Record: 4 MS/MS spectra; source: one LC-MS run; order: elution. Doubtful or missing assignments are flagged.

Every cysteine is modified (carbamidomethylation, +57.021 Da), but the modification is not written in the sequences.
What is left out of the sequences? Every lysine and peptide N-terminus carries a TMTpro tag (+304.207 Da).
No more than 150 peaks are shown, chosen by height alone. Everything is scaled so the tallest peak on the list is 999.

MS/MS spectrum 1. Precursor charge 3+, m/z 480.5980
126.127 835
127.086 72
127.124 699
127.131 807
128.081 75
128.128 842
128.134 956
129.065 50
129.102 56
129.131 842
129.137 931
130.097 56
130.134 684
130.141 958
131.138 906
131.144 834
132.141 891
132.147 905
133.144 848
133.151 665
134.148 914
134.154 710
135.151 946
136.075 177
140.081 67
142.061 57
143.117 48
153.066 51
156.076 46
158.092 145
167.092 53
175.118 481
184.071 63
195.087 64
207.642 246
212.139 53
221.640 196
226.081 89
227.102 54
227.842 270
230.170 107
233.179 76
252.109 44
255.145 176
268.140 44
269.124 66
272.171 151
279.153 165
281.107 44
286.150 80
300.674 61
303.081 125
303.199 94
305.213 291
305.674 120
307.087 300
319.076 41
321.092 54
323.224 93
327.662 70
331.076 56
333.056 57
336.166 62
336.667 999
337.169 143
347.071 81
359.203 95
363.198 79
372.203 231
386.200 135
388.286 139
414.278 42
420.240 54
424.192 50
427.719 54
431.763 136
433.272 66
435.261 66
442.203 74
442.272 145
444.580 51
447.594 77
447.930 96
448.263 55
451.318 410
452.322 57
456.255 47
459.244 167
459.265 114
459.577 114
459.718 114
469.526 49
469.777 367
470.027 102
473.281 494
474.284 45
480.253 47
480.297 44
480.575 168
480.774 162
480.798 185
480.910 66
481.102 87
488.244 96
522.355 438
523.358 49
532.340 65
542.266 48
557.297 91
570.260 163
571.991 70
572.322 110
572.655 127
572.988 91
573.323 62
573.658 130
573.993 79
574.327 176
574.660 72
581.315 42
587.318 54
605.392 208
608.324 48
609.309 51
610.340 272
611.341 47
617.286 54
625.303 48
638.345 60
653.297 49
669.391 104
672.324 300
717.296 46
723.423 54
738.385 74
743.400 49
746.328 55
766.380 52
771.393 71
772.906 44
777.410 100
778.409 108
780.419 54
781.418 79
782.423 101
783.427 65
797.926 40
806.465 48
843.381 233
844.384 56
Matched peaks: b3++ at 336.667; reporter ion at 130.141; reporter ion at 128.134; reporter ion at 135.151; reporter ion at 129.137; reporter ion at 134.148; reporter ion at 131.138; reporter ion at 132.147; reporter ion at 132.141; reporter ion at 133.144; reporter ion at 128.128; reporter ion at 129.131; reporter ion at 126.127; reporter ion at 131.144; reporter ion at 127.131; reporter ion at 134.154; reporter ion at 127.124; reporter ion at 130.134; reporter ion at 133.151; y2+ at 522.355; y1+ at 451.318; b3+ at 672.324; intact tag at 305.213; y3-CH4SO+ at 605.392; b1++ at 221.640; b2++ at 279.153; b1+ at 442.272; b3++ M+1 at 337.169; b4++ at 386.200; p-CH4SO+++ at 459.265; b5++ at 459.718; y3+ at 669.391; b2+ at 557.297; b4+ at 771.393; b3-H2O++ at 327.662; y1+ M+1 at 452.322; a4+ at 743.400; y2+ M+1 at 523.358; a1+ at 414.278
Candidate: HDDVM[+15.9949]AK - almost certain
Precursor error: -1.0 ppm
Bonds covered: 6 of 6
Neutral mass: 1438.772 Da

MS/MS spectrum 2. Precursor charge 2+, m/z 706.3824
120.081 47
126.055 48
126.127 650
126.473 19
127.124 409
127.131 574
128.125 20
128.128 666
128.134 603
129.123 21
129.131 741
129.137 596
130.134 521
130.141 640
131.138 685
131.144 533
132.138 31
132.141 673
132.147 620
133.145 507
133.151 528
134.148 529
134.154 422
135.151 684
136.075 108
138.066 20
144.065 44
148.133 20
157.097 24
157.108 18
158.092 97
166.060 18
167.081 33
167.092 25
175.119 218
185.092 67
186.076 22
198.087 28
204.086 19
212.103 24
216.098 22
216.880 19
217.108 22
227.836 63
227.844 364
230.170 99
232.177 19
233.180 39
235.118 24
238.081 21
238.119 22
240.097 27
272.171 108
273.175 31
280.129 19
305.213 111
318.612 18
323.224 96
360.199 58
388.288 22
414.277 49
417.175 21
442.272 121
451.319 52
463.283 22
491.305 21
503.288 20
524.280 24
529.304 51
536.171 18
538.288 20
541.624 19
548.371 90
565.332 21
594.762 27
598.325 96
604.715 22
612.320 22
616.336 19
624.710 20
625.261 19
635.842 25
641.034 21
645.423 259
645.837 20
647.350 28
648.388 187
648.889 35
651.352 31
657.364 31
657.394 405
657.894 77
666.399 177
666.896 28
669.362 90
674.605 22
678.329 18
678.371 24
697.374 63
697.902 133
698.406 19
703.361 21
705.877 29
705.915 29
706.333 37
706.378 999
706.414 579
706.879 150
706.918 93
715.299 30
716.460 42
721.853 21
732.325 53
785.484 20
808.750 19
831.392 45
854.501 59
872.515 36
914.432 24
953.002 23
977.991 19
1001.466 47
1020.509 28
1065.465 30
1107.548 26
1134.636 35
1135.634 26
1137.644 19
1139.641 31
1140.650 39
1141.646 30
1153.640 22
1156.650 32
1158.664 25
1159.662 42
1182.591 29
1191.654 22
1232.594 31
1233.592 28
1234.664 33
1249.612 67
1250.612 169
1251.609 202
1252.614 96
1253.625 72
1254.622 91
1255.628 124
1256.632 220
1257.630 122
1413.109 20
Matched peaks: p++ at 706.378; reporter ion at 129.131; reporter ion at 131.138; reporter ion at 135.151; reporter ion at 132.141; reporter ion at 128.128; reporter ion at 126.127; reporter ion at 130.141; reporter ion at 132.147; reporter ion at 128.134; reporter ion at 129.137; reporter ion at 127.131; reporter ion at 131.144; reporter ion at 134.148; reporter ion at 133.151; reporter ion at 130.134; reporter ion at 133.145; reporter ion at 134.154; reporter ion at 127.124; p-H3PO4++ at 657.394; y3+ at 645.423; p++ M+1 at 706.879; b1+ at 442.272; intact tag at 305.213; b3-H3PO4+ at 598.325; b4-H3PO4+ at 669.362; y2+ at 548.371; p-H3PO4++ M+1 at 657.894; p-H2O++ at 697.374; y1+ at 451.319; b2+ at 529.304; a1+ at 414.277; y4+ at 716.460; y6-H3PO4+ at 872.515; reporter ion at 132.138; reporter ion at 128.125; y5-H3PO4+ at 785.484
Candidate: HSS[+79.9663]APPK - almost certain
Precursor error: -1.1 ppm
Bonds covered: 6 of 6
Neutral mass: 1410.750 Da

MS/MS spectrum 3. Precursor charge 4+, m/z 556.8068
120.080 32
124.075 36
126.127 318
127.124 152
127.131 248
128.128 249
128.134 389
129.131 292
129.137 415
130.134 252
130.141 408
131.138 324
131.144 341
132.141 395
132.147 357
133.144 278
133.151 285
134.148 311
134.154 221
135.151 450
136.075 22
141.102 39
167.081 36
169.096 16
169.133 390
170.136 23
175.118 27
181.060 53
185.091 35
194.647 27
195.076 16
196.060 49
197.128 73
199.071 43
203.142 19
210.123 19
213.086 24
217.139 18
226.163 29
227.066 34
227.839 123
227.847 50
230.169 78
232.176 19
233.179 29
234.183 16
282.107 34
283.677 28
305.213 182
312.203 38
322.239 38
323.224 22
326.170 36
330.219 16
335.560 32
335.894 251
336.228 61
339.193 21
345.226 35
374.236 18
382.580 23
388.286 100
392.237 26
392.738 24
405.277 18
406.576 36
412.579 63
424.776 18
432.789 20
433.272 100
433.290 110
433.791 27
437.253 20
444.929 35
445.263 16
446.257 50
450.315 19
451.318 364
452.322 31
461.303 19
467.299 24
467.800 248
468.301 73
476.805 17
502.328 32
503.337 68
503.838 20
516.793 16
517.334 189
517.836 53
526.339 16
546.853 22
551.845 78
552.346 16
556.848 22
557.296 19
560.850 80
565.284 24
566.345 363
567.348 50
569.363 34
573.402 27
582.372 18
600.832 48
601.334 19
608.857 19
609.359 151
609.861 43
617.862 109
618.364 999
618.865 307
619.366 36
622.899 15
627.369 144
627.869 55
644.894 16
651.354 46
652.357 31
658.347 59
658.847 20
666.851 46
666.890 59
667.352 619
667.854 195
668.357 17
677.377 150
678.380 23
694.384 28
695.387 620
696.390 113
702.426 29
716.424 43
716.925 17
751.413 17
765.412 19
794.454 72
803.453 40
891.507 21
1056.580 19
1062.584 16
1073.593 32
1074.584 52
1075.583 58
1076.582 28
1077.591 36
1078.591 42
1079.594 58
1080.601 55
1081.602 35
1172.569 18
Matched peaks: b6-H3PO4++ at 618.364; y3+ at 695.387; b6++ at 667.352; reporter ion at 135.151; reporter ion at 129.137; reporter ion at 130.141; reporter ion at 132.141; internal PV-CO at 169.133; reporter ion at 128.134; y1+ at 451.318; y2+ at 566.345; reporter ion at 132.147; reporter ion at 131.144; reporter ion at 131.138; reporter ion at 126.127; reporter ion at 134.148; b6-H3PO4++ M+1 at 618.865; reporter ion at 129.131; reporter ion at 133.151; reporter ion at 133.144; reporter ion at 130.134; reporter ion at 128.128; reporter ion at 127.131; b3-H3PO4++ at 467.800; reporter ion at 134.154; b6++ M+1 at 667.854; b4-H3PO4++ at 517.334; intact tag at 305.213; reporter ion at 127.124; y3-H2O+ at 677.377; y3+ M+1 at 696.390; b2++ at 433.290; b1+ at 433.272; b5-H3PO4++ at 560.850; b3-H3PO4++ M+1 at 468.301; internal PV at 197.128; y4+ at 794.454; b6-H2O++ at 658.347; b7-H3PO4++ at 666.890; b4-H3PO4++ M+1 at 517.836; y2+ M+1 at 567.348; y5++ at 446.257; b5-H2O++ at 600.832; b8-H3PO4++ at 716.424; b6-H3PO4++ M+2 at 619.366; internal PVE at 326.170; internal DP-CO at 185.091; y1+ M+1 at 452.322; y1++ at 226.163; y2++ at 283.677; b2++ M+1 at 433.791; internal DP at 213.086; internal PV-CO M+1 at 170.136; y3-H2O+ M+1 at 678.380; y5+ at 891.507; y3-H2O++ at 339.193; b6-H2O++ M+1 at 658.847; y5-H2O++ at 437.253; b8++ at 765.412; b5-H2O++ M+1 at 601.334; a1+ at 405.277; b2-NH3++ at 424.776; b8-H3PO4++ M+1 at 716.925; b6++ M+2 at 668.357; b3++ at 516.793
Candidate: QKS[+79.9663]VSDPVEDK - more likely than not; alternatively QKSVS[+79.9663]DPVEDK - less likely
Neutral mass: 2223.198 Da

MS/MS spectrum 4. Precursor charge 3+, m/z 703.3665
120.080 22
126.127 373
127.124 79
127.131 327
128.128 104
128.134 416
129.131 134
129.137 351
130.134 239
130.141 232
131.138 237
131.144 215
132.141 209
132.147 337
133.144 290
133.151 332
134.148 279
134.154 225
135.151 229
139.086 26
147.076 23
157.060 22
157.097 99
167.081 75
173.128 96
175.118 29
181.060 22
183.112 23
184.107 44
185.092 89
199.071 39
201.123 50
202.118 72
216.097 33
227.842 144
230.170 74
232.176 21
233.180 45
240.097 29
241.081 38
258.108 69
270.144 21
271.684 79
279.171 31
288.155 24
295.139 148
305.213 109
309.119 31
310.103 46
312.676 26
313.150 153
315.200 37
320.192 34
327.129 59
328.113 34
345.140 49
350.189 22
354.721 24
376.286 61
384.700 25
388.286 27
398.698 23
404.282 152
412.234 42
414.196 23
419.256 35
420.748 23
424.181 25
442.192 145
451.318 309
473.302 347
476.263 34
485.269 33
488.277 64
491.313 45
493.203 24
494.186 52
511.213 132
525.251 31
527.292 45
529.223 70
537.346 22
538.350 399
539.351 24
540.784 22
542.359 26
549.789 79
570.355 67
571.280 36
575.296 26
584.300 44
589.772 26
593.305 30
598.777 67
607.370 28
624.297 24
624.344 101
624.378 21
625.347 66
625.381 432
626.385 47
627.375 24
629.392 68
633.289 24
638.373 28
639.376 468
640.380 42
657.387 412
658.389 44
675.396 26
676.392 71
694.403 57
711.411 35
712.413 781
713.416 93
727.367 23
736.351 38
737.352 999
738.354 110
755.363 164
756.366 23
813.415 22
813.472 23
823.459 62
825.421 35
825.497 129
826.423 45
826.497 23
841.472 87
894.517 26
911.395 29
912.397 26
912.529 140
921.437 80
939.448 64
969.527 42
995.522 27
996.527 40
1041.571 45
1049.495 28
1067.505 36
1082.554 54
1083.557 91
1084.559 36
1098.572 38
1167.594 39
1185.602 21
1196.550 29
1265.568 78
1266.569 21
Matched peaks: b4-H2O+ at 737.352; y4+ at 712.413; y3+ at 625.381; reporter ion at 128.134; b4-H3PO4+ at 657.387; y2+ at 538.350; reporter ion at 126.127; reporter ion at 129.137; b2-H3PO4+ at 473.302; reporter ion at 132.147; reporter ion at 133.151; reporter ion at 127.131; y1+ at 451.318; reporter ion at 133.144; reporter ion at 134.148; reporter ion at 130.134; reporter ion at 131.138; reporter ion at 130.141; reporter ion at 135.151; reporter ion at 134.154; reporter ion at 131.144; reporter ion at 132.141; b4+ at 755.363; internal PSQ at 313.150; b1+ at 404.282; internal PSQ-H2O at 295.139; internal PSQE at 442.192; y6+ at 912.529; reporter ion at 129.131; y5+ at 825.497; b4-H2O+ M+1 at 738.354; intact tag at 305.213; reporter ion at 128.128; internal PS-CO at 157.097; internal SL-CO at 173.128; y4+ M+1 at 713.416; internal PS at 185.092; b6-H3PO4+ at 841.472; b6-H2O+ at 921.437; reporter ion at 127.124; b9-H2O+ at 1265.568; internal PS-H2O at 167.081; internal PSQES at 529.223; internal QE at 258.108; b3-H3PO4+ at 570.355; b6+ at 939.448; a1+ at 376.286; internal SQE-H2O at 327.129; y4-H2O+ at 694.403; internal SL at 201.123; internal SQE at 345.140; y3+ M+1 at 626.385; y7+ at 1041.571; b4-H3PO4+ M+1 at 658.389; b7-H3PO4+ at 969.527; b8-H3PO4+ at 1098.572; b2+ at 571.280; b7+ at 1067.505; internal SQ at 216.097; internal QE-H2O at 240.097; b8+ at 1196.550; b7-H2O+ at 1049.495; y3-H2O+ at 607.370; y6-H2O+ at 894.517; y2+ M+1 at 539.351; internal SLS at 288.155; a4+ at 727.367; y5+ M+1 at 826.497; internal SL-H2O at 183.112; b4+ M+1 at 756.366; b9-H2O+ M+1 at 1266.569; b9-H3PO4+ at 1185.602; internal SLS-H2O at 270.144
Candidate: VS[+79.9663]PSPSQESLSSSK - highly likely; alternatively VSPS[+79.9663]PSQESLSSSK - less likely
Precursor error: +3.9 ppm
Bonds covered: 11 of 13
Neutral mass: 2107.078 Da

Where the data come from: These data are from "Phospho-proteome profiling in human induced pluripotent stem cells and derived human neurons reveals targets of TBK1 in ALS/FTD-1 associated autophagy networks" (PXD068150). The sample was sourced from Homo sapiens. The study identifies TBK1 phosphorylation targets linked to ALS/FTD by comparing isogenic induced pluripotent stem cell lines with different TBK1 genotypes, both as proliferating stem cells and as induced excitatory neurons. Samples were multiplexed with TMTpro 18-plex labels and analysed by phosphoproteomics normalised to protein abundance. The sample: method: TMTpro 18-plex, Orbitrap HCD MS2. Proteins were subjected to digestion with trypsin. Tandem mass spectra were obtained by HCD.